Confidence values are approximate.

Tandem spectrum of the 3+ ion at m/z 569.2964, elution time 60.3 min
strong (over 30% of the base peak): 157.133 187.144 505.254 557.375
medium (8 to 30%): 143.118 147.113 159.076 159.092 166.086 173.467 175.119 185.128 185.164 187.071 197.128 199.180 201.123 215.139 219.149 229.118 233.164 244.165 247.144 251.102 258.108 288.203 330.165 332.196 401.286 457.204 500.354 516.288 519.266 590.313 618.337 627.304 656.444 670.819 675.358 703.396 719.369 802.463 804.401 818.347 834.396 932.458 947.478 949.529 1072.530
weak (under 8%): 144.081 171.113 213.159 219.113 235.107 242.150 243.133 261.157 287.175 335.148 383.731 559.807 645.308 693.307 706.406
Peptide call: TLDYAEAGDNVGVLLR
Est. probability: 0.99
Formula: C74H120N20O26 | Error: -0.5 ppm | Intensity explained: 31% | Cleavages seen: 9 of 15 | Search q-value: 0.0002 | Measured neutral mass: 1704.867 Da | Residues the ladder does not order: T1-L2, Y4-E6, A7-N10
Peaks accounted for: 175.119 = y1 | 187.144 = a2 | 197.128 = b2-H2O | 215.139 = b2 | 258.108 = internal EAG | 288.203 = y2 | 330.165 = b3 | 401.286 = y3 | 500.354 = y4 | 557.375 = y5 | 656.444 = y6 | 693.307 = b6

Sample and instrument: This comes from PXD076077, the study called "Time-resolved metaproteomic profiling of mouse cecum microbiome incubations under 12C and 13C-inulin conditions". Cecal microbial cells incubated anaerobically at 37 °C in 10-fold diluted Gifu medium with 4 g/l inulin or U-13C-inulin; proteins trypsin-digested; label-free DDA LC-MS/MS on Orbitrap Fusion. The digest was prepared with trypsin. The spectra come from Orbitrap Fusion, and fragmentation was by HCD.